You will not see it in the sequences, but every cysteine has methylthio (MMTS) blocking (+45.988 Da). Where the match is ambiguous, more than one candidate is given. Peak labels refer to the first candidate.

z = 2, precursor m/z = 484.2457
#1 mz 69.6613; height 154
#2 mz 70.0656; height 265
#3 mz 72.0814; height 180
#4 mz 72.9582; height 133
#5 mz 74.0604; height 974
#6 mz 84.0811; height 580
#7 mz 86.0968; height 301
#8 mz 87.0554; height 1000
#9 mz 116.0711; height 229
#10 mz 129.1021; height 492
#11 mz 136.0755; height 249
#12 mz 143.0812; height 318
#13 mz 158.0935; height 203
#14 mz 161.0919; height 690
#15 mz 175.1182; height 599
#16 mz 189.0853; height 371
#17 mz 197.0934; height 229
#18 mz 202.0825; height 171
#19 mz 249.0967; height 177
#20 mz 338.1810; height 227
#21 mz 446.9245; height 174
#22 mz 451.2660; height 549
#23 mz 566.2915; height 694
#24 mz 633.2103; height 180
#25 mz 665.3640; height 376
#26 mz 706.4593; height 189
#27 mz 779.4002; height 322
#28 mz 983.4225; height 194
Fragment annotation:
ion	m/z
y1	175.1182
y2	338.1810
y3	451.2660
y4	566.2915
y5	665.3640
y6	779.4002
b2	189.0853
y1-NH3	158.0935
a1	74.0604
a2	161.0919
SN internal	202.0825
V immonium	72.0814
L/I immonium	86.0968
N immonium	87.0554
Y immonium	136.0755
ID: TSNVDIYR, secure
Chemical formula: C41H66N12O15
Calculated mass: 966.4771 Da
Precursor mass error: -0.2 ppm
Protein match: Uncharacterized protein LOC113469268 (LOC113469268, A0A3Q0J7F0)
Position in protein: 74-81
Precursor neutral mass: 966.477 Da
Stretches of unproven order: T1-S2

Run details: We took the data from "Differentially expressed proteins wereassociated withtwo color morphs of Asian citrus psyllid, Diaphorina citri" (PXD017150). Origin (species): Diaphorina citri. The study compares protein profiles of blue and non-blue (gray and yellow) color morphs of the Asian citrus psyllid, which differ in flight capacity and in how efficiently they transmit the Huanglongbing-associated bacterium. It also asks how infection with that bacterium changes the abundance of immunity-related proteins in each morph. Enzyme: trypsin. For these measurements the instrument was Q Exactive.